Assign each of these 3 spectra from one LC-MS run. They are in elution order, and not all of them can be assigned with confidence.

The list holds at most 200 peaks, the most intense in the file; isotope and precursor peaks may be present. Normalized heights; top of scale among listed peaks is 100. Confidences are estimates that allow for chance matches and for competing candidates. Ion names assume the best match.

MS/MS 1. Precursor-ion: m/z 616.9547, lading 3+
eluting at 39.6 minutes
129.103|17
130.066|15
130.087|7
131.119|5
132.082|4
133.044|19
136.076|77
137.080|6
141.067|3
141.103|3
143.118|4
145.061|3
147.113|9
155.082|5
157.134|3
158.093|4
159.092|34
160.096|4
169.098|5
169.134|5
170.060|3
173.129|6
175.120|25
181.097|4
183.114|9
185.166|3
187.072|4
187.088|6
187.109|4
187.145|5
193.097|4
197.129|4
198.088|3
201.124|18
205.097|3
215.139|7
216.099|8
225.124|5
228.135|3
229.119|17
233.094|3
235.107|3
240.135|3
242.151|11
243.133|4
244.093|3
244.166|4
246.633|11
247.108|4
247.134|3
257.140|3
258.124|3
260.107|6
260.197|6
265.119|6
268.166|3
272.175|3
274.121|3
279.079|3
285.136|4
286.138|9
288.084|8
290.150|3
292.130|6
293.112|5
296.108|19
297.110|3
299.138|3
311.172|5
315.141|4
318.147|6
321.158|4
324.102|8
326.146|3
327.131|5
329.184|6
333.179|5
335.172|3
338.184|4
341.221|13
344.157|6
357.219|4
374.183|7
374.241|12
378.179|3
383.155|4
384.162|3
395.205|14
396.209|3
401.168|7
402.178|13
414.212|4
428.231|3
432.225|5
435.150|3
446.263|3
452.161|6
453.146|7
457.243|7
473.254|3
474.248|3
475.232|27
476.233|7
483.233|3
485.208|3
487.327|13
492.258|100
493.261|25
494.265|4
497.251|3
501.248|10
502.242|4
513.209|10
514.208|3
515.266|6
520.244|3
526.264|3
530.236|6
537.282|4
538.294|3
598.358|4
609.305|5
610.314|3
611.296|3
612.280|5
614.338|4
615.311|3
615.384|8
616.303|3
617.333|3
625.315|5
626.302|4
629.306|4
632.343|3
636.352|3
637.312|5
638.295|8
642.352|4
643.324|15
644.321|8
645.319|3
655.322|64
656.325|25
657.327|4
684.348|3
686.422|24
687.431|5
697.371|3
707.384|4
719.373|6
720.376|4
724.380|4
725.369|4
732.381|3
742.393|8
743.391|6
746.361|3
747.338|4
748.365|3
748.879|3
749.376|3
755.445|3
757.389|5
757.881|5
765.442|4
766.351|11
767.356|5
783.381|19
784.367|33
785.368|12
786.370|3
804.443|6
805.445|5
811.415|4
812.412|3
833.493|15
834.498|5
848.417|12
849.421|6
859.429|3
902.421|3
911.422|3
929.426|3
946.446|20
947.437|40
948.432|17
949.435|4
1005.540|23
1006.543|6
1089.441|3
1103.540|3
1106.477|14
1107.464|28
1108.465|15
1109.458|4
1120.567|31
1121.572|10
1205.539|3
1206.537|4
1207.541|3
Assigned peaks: 133.04 -> C(cam) immonium, 136.08 -> Y immonium, 137.08 -> Y immonium isotope, 145.06 -> internal-SG, 155.08 -> internal-PG, 158.09 -> y1-NH3, 159.09 -> W immonium, 160.10 -> W immonium isotope, 175.12 -> y1, 198.09 -> internal-QS-H2O, 216.10 -> internal-QS, 225.12 -> b2-NH3, 242.15 -> b2, 246.63 -> y4++, 247.13 -> y4++ isotope, 258.12 -> internal-AW, 260.11 -> internal-VC(cam), 292.13 -> internal-YQ, 296.11 -> internal-C(cam)Y-CO, 297.11 -> internal-C(cam)Y-CO isotope, 311.17 -> b3-H2O, 318.15 -> internal-YPG, 321.16 -> y2-NH3, 324.10 -> internal-C(cam)Y, 329.18 -> b3, 338.18 -> y2, 344.16 -> internal-QSGA, 378.18 -> y3-NH3, 395.21 -> y3, 396.21 -> y3 isotope, 402.18 -> internal-SGAW, 414.21 -> internal-GAWV, 452.16 -> internal-C(cam)YQ, 457.24 -> b5, 474.25 -> y4-H2O, 475.23 -> y4-NH3, 476.23 -> y4-NH3 isotope, 492.26 -> y4, 493.26 -> y4 isotope, 494.27 -> y4 2nd isotope, 625.32 -> b6-H2O, 626.30 -> b6-NH3, 638.30 -> y5-NH3, 643.32 -> b6, 644.32 -> b6 isotope, 645.32 -> b6 2nd isotope, 655.32 -> y5, 656.33 -> y5 isotope, 657.33 -> y5 2nd isotope, 724.38 -> b7-H2O, 725.37 -> b7-NH3, 742.39 -> b7, 743.39 -> b7 isotope, 766.35 -> y6-NH3, 767.36 -> y6-NH3 isotope, 783.38 -> y6, 902.42 -> b8, 929.43 -> y7-NH3, 946.45 -> y7, 1089.44 -> y8-NH3, 1106.48 -> y8, 1205.54 -> y9, 1206.54 -> y9 isotope, 1207.54 -> y9 2nd isotope
Putative IDs:
- IQSGAWVC(cam)YQYPGYR as its M+1 isotope: 65%
- IQSGAWVC(cam)YQ(deam)YPGYR: 25%
A deamidated peptide is hard to tell from a heavier isotope of the unmodified one.

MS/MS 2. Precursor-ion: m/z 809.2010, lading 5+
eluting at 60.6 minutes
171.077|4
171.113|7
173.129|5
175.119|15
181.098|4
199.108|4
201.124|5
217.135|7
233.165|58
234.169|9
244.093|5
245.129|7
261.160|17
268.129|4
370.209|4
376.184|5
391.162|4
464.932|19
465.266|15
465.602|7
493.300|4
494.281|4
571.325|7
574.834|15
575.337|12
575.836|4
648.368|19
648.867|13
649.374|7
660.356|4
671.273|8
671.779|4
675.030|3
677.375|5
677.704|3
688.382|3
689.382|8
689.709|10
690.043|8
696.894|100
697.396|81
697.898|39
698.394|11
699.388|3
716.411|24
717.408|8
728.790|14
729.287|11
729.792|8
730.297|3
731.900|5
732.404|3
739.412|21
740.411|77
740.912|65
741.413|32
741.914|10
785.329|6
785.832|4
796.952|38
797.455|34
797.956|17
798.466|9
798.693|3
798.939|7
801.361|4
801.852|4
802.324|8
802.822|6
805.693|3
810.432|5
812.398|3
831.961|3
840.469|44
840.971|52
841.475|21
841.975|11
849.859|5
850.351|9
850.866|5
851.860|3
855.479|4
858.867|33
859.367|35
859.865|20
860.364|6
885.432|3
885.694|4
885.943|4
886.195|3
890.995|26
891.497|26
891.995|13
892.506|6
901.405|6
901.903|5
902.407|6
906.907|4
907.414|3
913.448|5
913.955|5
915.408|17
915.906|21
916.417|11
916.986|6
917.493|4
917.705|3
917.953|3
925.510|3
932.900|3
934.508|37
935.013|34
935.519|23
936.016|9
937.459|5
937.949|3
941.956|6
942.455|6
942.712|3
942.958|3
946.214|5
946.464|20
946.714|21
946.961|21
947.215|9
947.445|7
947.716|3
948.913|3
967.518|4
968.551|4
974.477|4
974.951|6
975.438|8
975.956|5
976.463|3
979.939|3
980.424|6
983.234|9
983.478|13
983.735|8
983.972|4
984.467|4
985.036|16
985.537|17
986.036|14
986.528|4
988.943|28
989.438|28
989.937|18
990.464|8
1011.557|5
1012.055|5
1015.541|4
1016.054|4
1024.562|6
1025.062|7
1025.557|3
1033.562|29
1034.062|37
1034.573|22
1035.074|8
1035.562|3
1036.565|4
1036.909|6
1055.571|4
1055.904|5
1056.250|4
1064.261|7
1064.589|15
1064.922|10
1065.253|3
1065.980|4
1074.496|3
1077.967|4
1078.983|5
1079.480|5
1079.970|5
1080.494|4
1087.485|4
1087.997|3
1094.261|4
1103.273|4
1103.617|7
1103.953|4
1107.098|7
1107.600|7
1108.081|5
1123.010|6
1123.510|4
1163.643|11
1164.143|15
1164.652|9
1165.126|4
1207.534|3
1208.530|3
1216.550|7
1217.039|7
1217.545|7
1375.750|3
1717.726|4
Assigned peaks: 171.11 -> internal-PT-CO, 173.13 -> internal-SL-CO, 175.12 -> y1, 181.10 -> internal-PT-H2O, 199.11 -> internal-PT, 201.12 -> internal-SL, 217.14 -> internal-FP-CO, 233.17 -> a2, 234.17 -> a2 isotope, 244.09 -> internal-DQ, 245.13 -> internal-FP, 261.16 -> b2, 376.18 -> b3, 391.16 -> internal-FDQ, 464.93 -> y11+++, 465.27 -> y11+++ isotope, 465.60 -> y11+++ 2nd isotope, 493.30 -> y8++, 574.83 -> y9++, 575.34 -> y9++ isotope, 575.84 -> y9++ 2nd isotope, 648.37 -> y10++, 648.87 -> y10++ isotope, 649.37 -> y10++ 2nd isotope, 677.38 -> internal-PFYLR, 688.38 -> y11-NH3++, 689.38 -> y18+++, 696.89 -> y11++, 697.40 -> y11++ isotope, 697.90 -> y11++ 2nd isotope, 698.39 -> y11++ 3rd isotope, 699.39 -> y6-NH3, 716.41 -> y6, 731.90 -> y12-NH3++, 732.40 -> y12-NH3++ isotope, 740.41 -> y12++, 740.91 -> y12++ isotope, 741.41 -> y12++ 2nd isotope, 741.91 -> y12++ 3rd isotope, 796.95 -> y13++, 797.46 -> y13++ isotope, 797.96 -> y13++ 2nd isotope, 831.96 -> y14-NH3++, 840.47 -> y14++, 840.97 -> y14++ isotope, 841.48 -> y14++ 2nd isotope, 841.98 -> y14++ 3rd isotope, 849.86 -> b14-H2O++, 850.35 -> b14-NH3++, 855.48 -> y7-NH3, 858.87 -> b14++, 859.37 -> b14++ isotope, 859.87 -> b14++ 2nd isotope, 860.36 -> b14++ 3rd isotope, 891.00 -> y15++, 891.50 -> y15++ isotope, 892.00 -> y15++ 2nd isotope, 915.41 -> b15++, 915.91 -> b15++ isotope, 925.51 -> y16-H2O++, 934.51 -> y16++, 935.01 -> y16++ isotope, 935.52 -> y16++ 2nd isotope, 936.02 -> y16++ 3rd isotope, 979.94 -> b16-H2O++, 980.42 -> b16-NH3++, 985.04 -> y17++, 985.54 -> y17++ isotope, 986.04 -> y17++ 2nd isotope, 988.94 -> b16++, 989.44 -> b16++ isotope, 989.94 -> b16++ 2nd isotope, 1024.56 -> y18-H2O++, 1025.06 -> y18-H2O++ isotope, 1025.56 -> y18-H2O++ 2nd isotope, 1033.56 -> y18++, 1034.06 -> y18++ isotope, 1034.57 -> y18++ 2nd isotope, 1035.07 -> y18++ 3rd isotope, 1078.98 -> b18-H2O++, 1079.48 -> b18-H2O++ isotope, 1107.10 -> y19++, 1107.60 -> y19++ isotope, 1163.64 -> y20++, 1164.14 -> y20++ isotope, 1164.65 -> y20++ 2nd isotope, 1216.55 -> b21-H2O++, 1375.75 -> y11-NH3
Putative IDs:
- LFDQFFGEHLLESDLFPTSTSLSPFYLRPPSFLR with a calcium ion in place of two protons (+37.947 Da) (unlocalised): 90%

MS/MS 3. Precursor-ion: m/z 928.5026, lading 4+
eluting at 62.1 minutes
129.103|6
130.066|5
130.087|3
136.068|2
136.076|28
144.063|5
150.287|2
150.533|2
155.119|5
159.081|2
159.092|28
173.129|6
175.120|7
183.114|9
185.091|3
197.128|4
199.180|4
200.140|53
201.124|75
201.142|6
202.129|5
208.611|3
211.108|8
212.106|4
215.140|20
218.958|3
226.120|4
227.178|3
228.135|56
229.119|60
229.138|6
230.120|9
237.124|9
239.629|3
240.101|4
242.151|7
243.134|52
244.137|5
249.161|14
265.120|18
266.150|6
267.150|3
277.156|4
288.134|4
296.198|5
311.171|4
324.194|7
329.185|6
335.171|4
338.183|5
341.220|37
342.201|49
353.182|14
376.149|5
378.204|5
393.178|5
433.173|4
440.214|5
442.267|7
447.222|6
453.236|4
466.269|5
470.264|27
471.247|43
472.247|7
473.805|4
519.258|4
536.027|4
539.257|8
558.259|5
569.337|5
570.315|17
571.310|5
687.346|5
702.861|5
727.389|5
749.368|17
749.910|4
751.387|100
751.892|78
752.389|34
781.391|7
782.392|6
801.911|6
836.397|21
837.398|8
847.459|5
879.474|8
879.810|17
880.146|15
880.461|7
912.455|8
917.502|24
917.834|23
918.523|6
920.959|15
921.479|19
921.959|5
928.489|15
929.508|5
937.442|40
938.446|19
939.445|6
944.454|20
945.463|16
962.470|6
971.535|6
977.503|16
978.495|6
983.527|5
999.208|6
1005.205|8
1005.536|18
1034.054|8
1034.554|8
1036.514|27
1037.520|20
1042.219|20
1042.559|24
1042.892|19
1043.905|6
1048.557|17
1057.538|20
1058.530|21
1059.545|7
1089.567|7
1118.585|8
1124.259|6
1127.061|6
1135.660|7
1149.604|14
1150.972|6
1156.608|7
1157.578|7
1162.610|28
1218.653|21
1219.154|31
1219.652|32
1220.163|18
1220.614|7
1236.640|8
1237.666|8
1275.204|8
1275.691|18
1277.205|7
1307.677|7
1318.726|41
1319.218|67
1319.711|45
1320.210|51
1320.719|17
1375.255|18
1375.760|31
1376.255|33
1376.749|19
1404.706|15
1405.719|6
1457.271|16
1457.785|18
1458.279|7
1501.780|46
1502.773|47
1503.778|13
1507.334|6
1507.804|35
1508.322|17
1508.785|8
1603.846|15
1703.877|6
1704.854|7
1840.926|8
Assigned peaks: 129.10 -> y1-H2O, 130.09 -> y1-NH3, 136.08 -> Y immonium, 173.13 -> internal-IS-CO, 183.11 -> internal-IS-H2O, 199.18 -> internal-LL-CO, 200.14 -> a2, 201.12 -> internal-IS, 201.14 -> a2 isotope, 202.13 -> internal-IS isotope, 211.11 -> b2-NH3, 215.14 -> internal-LE-CO, 227.18 -> internal-LL, 228.14 -> b2, 229.12 -> internal-EV, 229.14 -> b2 isotope, 230.12 -> internal-EV isotope, 237.12 -> internal-TY-CO, 242.15 -> internal-LQ, 243.13 -> internal-LE, 244.14 -> internal-LE isotope, 249.16 -> internal-YI-CO, 265.12 -> internal-TY, 266.15 -> internal-PPA, 277.16 -> internal-YI, 324.19 -> b3-NH3, 341.22 -> b3, 342.20 -> internal-LEV, 353.18 -> internal-PPAS, 378.20 -> internal-TYI, 442.27 -> a4, 453.24 -> b4-NH3, 466.27 -> internal-PPASI, 470.26 -> b4, 471.25 -> internal-LEVQ(deam), 472.25 -> internal-LEVQ(deam) isotope, 569.34 -> b5, 702.86 -> y13++, 749.37 -> y6, 751.39 -> y14++, 751.89 -> y14++ isotope, 752.39 -> y14++ 2nd isotope, 801.91 -> y15++, 836.40 -> y7, 837.40 -> y7 isotope, 879.47 -> y24+++, 879.81 -> y24+++ isotope, 880.15 -> y24+++ 2nd isotope, 912.46 -> y17-NH3++, 920.96 -> y17++, 937.44 -> y8, 938.45 -> y8 isotope, 939.45 -> y8 2nd isotope, 944.45 -> b8-H2O, 945.46 -> b8-H2O isotope, 962.47 -> b8, 971.54 -> y26+++, 977.50 -> y18++, 1005.21 -> y27+++, 1005.54 -> y27+++ isotope, 1034.05 -> y19++, 1034.55 -> y19++ isotope, 1036.51 -> y9, 1037.52 -> y9 isotope, 1057.54 -> b9-H2O, 1058.53 -> b9-NH3, 1089.57 -> y20-NH3++, 1124.26 -> y30+++, 1149.60 -> y10, 1162.61 -> b10, 1218.65 -> y22++, 1219.15 -> y22++ isotope, 1219.65 -> y22++ 2nd isotope, 1220.16 -> y22++ 3rd isotope, 1236.64 -> y11, 1237.67 -> parent+++, 1275.20 -> y23++, 1275.69 -> b11, 1307.68 -> y12, 1318.73 -> y24++, 1319.22 -> y24++ isotope, 1319.71 -> y24++ 2nd isotope, 1320.21 -> y24++ 3rd isotope, 1375.26 -> y25++, 1375.76 -> y25++ isotope, 1376.26 -> y25++ 2nd isotope, 1376.75 -> y25++ 3rd isotope, 1404.71 -> y13, 1405.72 -> y13 isotope, 1501.78 -> y14, 1502.77 -> y14 isotope, 1503.78 -> y14 2nd isotope, 1507.33 -> y27++, 1703.88 -> y16, 1840.93 -> y17
Putative IDs:
- NLLEVQ(deam)TYISILQQIIHTTPPASIVTSGMREEK: 30%
- N(deam)LLEVQTYISILQQIIHTTPPASIVTSGMREEK: 25%
The site of the modification is ambiguous.

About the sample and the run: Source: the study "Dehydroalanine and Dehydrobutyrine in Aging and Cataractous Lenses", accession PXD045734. Sample organism: Homo sapiens. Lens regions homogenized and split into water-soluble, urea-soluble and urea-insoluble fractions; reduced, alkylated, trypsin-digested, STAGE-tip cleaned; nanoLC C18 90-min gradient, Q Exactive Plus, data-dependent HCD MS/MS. Recorded for this sample: material: lens fiber cells; extract: urea-insoluble fraction; lens region: outer nucleus. The proteins underwent trypsin digestion. Peptides were fragmented with HCD.